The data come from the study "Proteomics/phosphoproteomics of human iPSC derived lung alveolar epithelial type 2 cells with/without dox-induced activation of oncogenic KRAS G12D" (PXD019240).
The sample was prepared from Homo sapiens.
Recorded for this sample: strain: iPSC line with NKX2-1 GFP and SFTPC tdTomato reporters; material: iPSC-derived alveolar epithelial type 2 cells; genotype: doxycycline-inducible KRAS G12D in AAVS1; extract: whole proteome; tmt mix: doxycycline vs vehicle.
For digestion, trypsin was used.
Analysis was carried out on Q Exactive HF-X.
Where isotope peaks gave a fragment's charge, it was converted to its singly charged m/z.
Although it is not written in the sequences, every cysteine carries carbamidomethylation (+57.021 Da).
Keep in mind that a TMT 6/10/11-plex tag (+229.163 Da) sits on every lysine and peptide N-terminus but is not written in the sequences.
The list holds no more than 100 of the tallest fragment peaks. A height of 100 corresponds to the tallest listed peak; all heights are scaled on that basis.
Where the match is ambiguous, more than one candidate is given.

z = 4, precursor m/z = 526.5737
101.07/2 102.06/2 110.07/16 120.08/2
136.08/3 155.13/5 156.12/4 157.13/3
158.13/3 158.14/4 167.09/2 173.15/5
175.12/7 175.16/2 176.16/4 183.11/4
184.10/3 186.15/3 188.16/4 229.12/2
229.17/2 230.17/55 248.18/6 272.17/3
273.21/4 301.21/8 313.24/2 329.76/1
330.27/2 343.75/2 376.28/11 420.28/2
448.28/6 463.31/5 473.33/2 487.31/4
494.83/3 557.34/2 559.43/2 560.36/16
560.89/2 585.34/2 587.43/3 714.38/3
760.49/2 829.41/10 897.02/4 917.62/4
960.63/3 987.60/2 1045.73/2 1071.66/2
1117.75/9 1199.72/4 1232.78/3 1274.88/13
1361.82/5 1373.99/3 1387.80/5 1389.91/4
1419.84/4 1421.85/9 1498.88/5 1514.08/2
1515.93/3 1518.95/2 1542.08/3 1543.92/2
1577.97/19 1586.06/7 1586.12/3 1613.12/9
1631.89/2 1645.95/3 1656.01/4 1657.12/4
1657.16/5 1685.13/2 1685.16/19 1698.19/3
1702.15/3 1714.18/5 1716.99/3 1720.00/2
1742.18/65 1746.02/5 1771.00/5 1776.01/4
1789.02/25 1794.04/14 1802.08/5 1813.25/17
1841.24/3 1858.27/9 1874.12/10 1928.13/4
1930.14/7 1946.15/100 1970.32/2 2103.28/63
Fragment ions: 376.28 -> y1; 463.31 -> y2; 560.36 -> y3; 917.62 -> y4; 1274.88 -> y5; 1389.91 -> y6; 1518.95 -> y7; 1656.01 -> y8; 301.21 -> b1; 448.28 -> b2; 585.34 -> b3; 714.38 -> b4; 829.41 -> b5; 1543.92 -> b7; 272.17 -> y3-NH3 2+; 273.21 -> a1; 420.28 -> a2; 557.34 -> a3; 1515.93 -> a7; 2103.28 -> parent; 102.06 -> Imm-E; 110.07 -> Imm-H; 120.08 -> Imm-F; 230.17 -> tag ion
Putative peptide: AFHEDKKPSK (confidence 0.99)
Chemical formula: C85[13C]16H163N19[15N]4O24
Calculated monoisotopic mass: 2102.2659 Da
Matched intensity: 32%
Bond coverage: 9 of 9
Neutral mass: 2102.266 Da